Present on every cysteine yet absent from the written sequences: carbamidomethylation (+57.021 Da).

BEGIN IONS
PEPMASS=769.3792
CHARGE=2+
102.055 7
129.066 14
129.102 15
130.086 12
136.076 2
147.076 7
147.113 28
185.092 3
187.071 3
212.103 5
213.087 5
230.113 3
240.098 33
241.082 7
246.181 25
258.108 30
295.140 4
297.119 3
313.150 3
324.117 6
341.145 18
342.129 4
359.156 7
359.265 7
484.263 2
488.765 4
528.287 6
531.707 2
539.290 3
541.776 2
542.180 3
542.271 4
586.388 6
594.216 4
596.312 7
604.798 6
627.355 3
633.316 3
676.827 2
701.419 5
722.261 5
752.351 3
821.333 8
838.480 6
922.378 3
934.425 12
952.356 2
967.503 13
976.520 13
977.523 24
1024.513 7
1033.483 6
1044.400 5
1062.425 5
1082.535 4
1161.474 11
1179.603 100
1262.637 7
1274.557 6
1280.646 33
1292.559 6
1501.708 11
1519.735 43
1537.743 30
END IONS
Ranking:
1. EQTPDEHDQVIVK (confidence 0.99)
Mods: none
Error: +1.2 ppm
Matched intensity: 64%
Bond coverage: 10 of 12
Organism: Danio rerio
Neutral mass: 1536.744 Da
Order not shown by the fragments: E1-Q2, Q9-V10
Peak labels: y1 at 147.113, y2 at 246.181, y3 at 359.265, y5 at 586.388, y6 at 701.419, y7 at 838.480, y8++ at 484.263, y9 at 1082.535, y9++ at 541.776, y10 at 1179.603, y11 at 1280.646, b2 at 258.108, b3 at 359.156, b8 at 952.356, b11 at 1292.559, y1-H2O at 129.102, y1-NH3 at 130.086, y11-H2O at 1262.637, b2-H2O at 240.098, b2-NH3 at 241.082, b3-H2O at 341.145, b3-NH3 at 342.129, b9-H2O++ at 531.707, b10-H2O at 1161.474, b11-H2O at 1274.557, a1 at 102.055, a2 at 230.113, precursor at 1537.743, internal-PD-CO at 185.092, internal-PD at 213.087, internal-PDEHD at 594.216

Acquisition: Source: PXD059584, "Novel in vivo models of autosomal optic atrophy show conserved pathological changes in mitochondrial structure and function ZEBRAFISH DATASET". Biological source: Danio rerio. The study tests how loss of Opa1, the gene behind autosomal optic atrophy, affects mitochondrial proteins in vivo, using zebrafish opa1 crispant larvae. Heads of opa1 crispant and buffer-injected control larvae at about 123 hours post fertilisation were compared by label-free proteomics. Peptides were generated by digestion with trypsin. Measured on Q Exactive. The peak lists were processed by MaxQuant, which moves fragments of known charge to their 1+ m/z.